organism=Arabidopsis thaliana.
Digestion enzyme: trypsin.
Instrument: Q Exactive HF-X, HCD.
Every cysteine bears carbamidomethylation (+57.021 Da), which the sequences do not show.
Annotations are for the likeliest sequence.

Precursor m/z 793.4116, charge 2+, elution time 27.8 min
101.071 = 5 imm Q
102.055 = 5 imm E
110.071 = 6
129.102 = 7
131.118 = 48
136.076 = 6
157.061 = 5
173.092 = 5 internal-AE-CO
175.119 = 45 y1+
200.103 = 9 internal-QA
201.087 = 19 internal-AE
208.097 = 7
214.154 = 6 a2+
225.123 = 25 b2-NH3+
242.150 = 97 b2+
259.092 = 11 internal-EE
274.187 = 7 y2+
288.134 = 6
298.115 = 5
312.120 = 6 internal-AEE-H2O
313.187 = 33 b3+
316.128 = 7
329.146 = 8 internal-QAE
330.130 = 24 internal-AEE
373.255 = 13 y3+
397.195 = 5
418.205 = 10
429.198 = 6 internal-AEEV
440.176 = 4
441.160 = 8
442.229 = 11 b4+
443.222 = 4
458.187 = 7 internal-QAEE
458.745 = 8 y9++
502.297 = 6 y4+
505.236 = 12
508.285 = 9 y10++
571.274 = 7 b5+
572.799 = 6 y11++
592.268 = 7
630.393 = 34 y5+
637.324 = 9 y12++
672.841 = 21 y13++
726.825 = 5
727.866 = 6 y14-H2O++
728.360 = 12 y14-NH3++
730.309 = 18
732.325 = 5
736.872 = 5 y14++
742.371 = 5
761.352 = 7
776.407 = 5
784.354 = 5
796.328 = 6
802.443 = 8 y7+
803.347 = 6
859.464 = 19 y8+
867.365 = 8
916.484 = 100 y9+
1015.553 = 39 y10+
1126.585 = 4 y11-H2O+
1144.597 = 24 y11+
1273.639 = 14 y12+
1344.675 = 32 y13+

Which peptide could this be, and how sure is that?
LQAEEVGGGDKEVVR - almost certain

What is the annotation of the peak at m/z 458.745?
The annotation at m/z 458.745 is y9++, which stands for the last 9 residues (GGGDKEVVR), charge 2+.

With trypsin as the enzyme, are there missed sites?
Yes: after K11 (1 in all).